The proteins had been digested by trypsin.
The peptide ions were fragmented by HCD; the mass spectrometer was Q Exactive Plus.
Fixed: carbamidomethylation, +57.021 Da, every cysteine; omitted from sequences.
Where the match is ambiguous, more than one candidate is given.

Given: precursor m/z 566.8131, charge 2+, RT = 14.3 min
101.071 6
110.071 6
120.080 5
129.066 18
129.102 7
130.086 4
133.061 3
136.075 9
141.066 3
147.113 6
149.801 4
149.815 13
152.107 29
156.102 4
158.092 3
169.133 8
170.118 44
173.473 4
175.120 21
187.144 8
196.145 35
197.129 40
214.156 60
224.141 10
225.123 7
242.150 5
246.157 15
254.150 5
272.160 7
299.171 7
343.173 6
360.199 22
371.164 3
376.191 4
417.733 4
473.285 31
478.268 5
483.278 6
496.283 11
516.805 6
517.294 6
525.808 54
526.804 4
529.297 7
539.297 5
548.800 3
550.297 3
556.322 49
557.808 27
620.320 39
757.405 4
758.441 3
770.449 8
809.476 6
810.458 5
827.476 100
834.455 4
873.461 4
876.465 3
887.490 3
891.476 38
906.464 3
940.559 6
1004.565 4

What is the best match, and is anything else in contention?
#1 QIGK(+86.04)M(+15.99)LNAR (90%)

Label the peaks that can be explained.
y7-CH4SO at 827.476, a2 at 214.156, y5-CH4SO at 556.322, y5 at 620.320, y7 at 891.476, y4 at 473.285, precursor-H2O++ at 557.808, y3 at 360.199, y1 at 175.120, y2 at 246.157, b4-NH3 at 496.283, b2-H2O at 224.141, b3 at 299.171, b2-NH3 at 225.123, a1 at 101.071, y3-NH3 at 343.173, y8-CH4SO at 940.559, b2 at 242.150, y6++ at 417.733, y6 at 834.455, y8 at 1004.565, y1-NH3 at 158.092